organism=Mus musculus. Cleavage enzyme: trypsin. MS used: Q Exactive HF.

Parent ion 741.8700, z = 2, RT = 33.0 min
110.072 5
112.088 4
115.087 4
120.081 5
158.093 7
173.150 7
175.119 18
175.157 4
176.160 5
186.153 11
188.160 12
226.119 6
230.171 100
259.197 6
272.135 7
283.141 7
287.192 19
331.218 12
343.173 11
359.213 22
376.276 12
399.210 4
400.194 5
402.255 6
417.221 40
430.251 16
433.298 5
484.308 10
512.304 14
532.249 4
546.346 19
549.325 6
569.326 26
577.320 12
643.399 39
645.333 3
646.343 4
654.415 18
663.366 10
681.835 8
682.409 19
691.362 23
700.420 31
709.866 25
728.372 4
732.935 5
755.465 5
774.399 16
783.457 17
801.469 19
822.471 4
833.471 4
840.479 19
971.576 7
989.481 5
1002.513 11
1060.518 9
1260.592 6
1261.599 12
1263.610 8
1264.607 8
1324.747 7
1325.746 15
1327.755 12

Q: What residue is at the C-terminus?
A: That is arginine (R).

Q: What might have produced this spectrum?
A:
* (+229.16)-EAFNM(+15.99)IDQNR 99%

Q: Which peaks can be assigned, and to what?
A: 175.119 (y1 +R) | 417.221 (y3 +QN) | 532.249 (y4 +D) | 645.333 (y5 +I) | 359.213 (b1 +(+229.16)-E) | 430.251 (b2 +A) | 577.320 (b3 +F) | 691.362 (b4 +N) | 158.093 (y1-NH3) | 272.135 (y2-NH3) | 399.210 (y3-H2O) | 400.194 (y3-NH3) | 728.372 (y6-CH4SO) | 989.481 (y8-CH4SO) | 1060.518 (y9-CH4SO) | 774.399 (b5-CH4SO) | 1002.513 (b7-CH4SO) | 331.218 (a1) | 402.255 (a2) | 549.325 (a3) | 663.366 (a4) | 709.866 (prec-CH4SO++) | 112.088 (imm R-NH3) | 120.081 (imm F) | 230.171 (intact tag)

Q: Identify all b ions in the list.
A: b1, b2, b3 and b4.

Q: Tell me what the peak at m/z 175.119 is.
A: m/z 175.119: y1, the last residue (R), charge 1+.

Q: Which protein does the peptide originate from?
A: Myosin regulatory light chain 12B (Myl12b, Q3THE2), residues 36 to 45 (not unique: other genes encoding it, 3).

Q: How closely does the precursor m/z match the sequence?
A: Since the calculated m/z is 741.8641, the error works out to +8.0 ppm.